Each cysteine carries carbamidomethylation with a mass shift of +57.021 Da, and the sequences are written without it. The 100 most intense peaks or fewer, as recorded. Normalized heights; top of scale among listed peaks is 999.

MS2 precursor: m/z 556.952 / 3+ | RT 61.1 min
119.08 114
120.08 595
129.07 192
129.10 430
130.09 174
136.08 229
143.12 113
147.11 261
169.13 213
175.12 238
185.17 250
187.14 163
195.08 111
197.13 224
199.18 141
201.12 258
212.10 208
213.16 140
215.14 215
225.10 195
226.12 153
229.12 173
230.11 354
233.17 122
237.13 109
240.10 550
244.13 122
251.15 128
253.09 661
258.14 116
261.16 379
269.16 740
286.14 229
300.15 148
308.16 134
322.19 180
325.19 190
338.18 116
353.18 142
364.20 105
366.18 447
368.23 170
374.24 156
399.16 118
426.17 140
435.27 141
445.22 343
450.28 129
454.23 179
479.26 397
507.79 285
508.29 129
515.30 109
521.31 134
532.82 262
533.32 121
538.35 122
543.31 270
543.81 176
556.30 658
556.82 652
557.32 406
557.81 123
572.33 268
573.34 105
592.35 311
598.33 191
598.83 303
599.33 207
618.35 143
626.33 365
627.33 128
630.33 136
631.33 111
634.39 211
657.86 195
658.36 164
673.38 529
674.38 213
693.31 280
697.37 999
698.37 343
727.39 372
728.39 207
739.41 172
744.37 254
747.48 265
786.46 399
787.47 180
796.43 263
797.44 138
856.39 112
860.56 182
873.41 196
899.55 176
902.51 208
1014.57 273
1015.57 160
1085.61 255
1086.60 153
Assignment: KPWDVAVENDFVHL
Probability: 99%
Modifications: none
Explained intensity: 23%
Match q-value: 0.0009
Source protein: Uncharacterized protein (PSYICH_LOCUS1011, A0A9P0CJW2)
Location: 516-529
Protein's organism: Psylliodes chrysocephalus
Marked peaks: immonium F at 120.08, y2-H2O at 251.15, y2 at 269.16, internal DVA at 286.14, internal AVE at 300.15, y3 at 368.23, internal PWD at 399.16, y4 at 515.30, a5 at 598.33, b5 at 626.33, b5 iso1 at 627.33, y5 at 630.33, y5 iso1 at 631.33, b6 at 697.37, b6 iso1 at 698.37, y6 at 744.37, b7 at 796.43, b7 iso1 at 797.44, y7-NH3 at 856.39, y7 at 873.41

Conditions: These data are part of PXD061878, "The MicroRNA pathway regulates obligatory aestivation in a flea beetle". Material from Psylliodes chrysocephalus was analysed. Enzymatic digestion was performed using trypsin. Mass spectrometer Q Exactive, fragmentation HCD.